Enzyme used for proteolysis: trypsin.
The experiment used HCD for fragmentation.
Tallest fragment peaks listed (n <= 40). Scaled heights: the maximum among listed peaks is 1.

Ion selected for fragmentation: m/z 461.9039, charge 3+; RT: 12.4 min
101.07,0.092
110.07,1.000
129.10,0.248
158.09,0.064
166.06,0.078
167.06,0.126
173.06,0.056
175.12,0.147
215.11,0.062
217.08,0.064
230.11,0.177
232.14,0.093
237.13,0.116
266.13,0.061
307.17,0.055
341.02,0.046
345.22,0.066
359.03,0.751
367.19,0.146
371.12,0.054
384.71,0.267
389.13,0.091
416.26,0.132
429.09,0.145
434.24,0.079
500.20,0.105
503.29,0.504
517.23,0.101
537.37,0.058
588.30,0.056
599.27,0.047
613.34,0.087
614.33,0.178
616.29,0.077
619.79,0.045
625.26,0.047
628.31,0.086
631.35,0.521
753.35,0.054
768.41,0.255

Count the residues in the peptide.
It has 13 residues.

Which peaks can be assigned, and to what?
175.12 y1 +R
232.14 y2 +G
345.22 y3 +L
416.26 y4 +A
503.29 y5 +S
631.35 y6 +Q
768.41 y7 +H
384.71 y7(2+)
434.24 y8(2+) +V
628.31 y12(2+)
517.23 b5
616.29 b6 +V
753.35 b7 +H
158.09 y1-NH3
215.11 y2-NH3
613.34 y6-H2O
614.33 y6-NH3
307.17 y6-H2O(2+)
619.79 y12-NH3(2+)
500.20 b5-NH3
599.27 b6-NH3
588.30 a6
173.06 internal-GD
217.08 internal-DT
237.13 internal-VH
266.13 internal-HQ
389.13 internal-GDTD
101.07 imm(Q)
110.07 imm(H)

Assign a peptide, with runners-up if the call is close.
KGDTDVHQSALGR (high)